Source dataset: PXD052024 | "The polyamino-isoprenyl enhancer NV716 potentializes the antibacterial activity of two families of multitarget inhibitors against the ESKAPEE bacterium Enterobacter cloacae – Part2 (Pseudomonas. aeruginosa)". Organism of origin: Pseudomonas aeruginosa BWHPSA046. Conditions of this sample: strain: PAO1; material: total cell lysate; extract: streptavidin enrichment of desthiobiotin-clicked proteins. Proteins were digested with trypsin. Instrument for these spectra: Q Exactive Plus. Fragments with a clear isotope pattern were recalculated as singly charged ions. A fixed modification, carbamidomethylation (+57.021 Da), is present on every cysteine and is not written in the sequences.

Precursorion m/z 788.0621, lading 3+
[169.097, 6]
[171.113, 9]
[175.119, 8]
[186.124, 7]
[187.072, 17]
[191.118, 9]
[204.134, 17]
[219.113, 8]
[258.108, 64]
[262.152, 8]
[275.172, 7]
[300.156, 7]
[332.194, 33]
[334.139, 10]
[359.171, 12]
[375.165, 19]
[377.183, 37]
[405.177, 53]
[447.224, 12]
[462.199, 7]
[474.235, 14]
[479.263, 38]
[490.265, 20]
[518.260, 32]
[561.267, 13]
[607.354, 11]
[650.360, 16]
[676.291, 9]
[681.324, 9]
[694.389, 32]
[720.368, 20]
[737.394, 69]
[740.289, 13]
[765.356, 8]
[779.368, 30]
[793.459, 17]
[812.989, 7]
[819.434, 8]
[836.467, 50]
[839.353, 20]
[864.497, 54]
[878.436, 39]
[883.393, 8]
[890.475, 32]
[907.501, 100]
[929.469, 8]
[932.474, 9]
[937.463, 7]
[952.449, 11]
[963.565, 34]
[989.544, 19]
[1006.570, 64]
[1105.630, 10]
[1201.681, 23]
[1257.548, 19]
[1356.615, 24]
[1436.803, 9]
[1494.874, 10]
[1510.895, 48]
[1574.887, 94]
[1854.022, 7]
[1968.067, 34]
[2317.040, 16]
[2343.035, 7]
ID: ADAFIYDSPYNVVAVSK[Carbamyl]FGAGK
Estimated confidence: 0.90
Elemental formula: C109H160N26O33
Precursor mass error: +0.2 ppm
Bonds covered: 16 of 21
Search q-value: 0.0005
Residues whose order the peaks leave open: A1-D2, D7-S8, P9-N11, G21-K22
Fragment assignments: int VA (171.113), y2-H2O (186.124), b2 (187.072), int AF-CO (191.118), y2 (204.134), int AF (219.113), b3 (258.108), y3 (275.172), y4 (332.194), int DAF (334.139), int PYN (375.165), a4 (377.183), b4 (405.177), int DAFI (447.224), int SPYN (462.199), int PYNV (474.235), y5 (479.263), a5 (490.265), b5 (518.260), y6 (650.360), b6 (681.324), y7-NH3 (720.368), y7 (737.394), y8-NH3 (819.434), y8 (836.467), b8 (883.393), y9-NH3 (890.475), y9 (907.501), y10-NH3 (989.544), y10 (1006.570), y11 (1105.630), y12-H2O (1201.681), b11 (1257.548), b12 (1356.615)